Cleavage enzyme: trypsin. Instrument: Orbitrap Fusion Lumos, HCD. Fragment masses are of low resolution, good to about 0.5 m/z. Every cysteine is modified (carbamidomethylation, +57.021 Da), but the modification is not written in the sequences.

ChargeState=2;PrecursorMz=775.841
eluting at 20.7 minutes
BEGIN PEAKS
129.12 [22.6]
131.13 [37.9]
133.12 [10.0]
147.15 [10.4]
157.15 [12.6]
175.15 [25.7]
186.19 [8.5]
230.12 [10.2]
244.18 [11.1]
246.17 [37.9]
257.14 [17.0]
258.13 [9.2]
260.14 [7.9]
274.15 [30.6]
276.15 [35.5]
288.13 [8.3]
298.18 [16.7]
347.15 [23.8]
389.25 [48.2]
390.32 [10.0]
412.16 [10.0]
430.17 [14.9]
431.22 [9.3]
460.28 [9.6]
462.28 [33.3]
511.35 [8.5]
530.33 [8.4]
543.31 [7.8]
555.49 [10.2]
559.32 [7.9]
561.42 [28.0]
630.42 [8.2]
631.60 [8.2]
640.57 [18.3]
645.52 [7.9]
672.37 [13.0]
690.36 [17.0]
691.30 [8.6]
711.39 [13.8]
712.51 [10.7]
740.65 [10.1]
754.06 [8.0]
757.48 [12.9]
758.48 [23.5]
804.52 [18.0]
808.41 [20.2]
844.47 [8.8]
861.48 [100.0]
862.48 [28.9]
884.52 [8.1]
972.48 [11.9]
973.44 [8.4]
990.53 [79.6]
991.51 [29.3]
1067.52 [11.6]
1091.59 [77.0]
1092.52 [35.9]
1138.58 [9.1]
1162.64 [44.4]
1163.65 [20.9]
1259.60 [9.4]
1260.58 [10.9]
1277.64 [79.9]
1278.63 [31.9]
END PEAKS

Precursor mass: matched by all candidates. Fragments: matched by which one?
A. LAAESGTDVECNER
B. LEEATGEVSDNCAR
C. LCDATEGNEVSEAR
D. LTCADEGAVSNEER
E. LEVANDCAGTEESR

(C)
Matched b and y ions stand at 5 for A, 2 for B, 15 for C, 7 for D and 2 for E.

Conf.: 0.99
Fragment matches:
ion	m/z
y8	861.48
y12	1277.64
y9	990.53
y10	1091.59
b3	389.25
y11	1162.64
a2 or y2	246.17
y10 isotope	1092.52
y4	462.28
y12 isotope	1278.63
b2	274.15
y9 isotope	991.51
y8 isotope	862.48
y5 or b5	561.42
y1	175.15
y11 isotope	1163.65
y7	804.52
b6 or y6	690.36
b6-H2O or y6-H2O	672.37
y1-H2O	157.15
b9-H2O or y9-H2O	972.48
y12-NH3	1260.58
b3 isotope	390.32
b4	460.28
y12-H2O	1259.60
y8-NH3 or b8-NH3	844.47
b5-H2O	543.31